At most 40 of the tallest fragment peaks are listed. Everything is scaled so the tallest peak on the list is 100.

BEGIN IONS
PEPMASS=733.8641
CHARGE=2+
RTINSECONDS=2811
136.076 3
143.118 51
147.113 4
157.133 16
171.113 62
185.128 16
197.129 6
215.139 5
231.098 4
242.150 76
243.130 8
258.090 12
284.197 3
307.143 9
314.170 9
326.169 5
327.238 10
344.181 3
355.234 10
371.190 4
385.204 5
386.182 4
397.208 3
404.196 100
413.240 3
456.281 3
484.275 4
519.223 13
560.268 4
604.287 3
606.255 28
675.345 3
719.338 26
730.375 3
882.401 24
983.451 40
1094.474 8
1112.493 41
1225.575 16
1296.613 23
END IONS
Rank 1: AVALETYLSDPC[+57.0215]K
Conf.: confident, 99%
Mods: carbamidomethylation on C12; Chemical formula: C64H103N15O22S; Theoretical neutral mass: 1465.7123 Da; Mass error: +0.9 ppm; Explained intensity: 95%; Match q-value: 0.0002; Residues the ladder does not order: A1-V2
Assignments: 404.196 y_3, 242.150 b_3, 171.113 b_2, 143.118 a_2, 1112.493 y_9, 983.451 y_8, 606.255 y_5, 719.338 y_6, 882.401 y_7, 1296.613 y_11, 1225.575 y_10, 185.128 int AL, 157.133 int AL-28, 519.223 y_4, 258.090 int PC[+57.0215], 355.234 b_4, 327.238 a_4, 314.170 int ALE, 307.143 y_2, 1094.474 y_9-18, 326.169 int LET-18, 386.182 y_3-18, 484.275 b_5, 147.113 y_1, 231.098 int ET, 604.287 y_10-18^2+, 456.281 a_5, 730.375 b_7-18, 413.240 int VALE, 136.076 immonium Y, 344.181 int LET, 284.197 int VAL

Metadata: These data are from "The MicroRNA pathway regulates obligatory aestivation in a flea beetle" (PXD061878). The sample under study is from Psylliodes chrysocephalus. Sample conditions: material: whole body, adult females (pool of 4). The peptides come from proteins digested with trypsin. Which instrument and fragmentation? Q Exactive and HCD.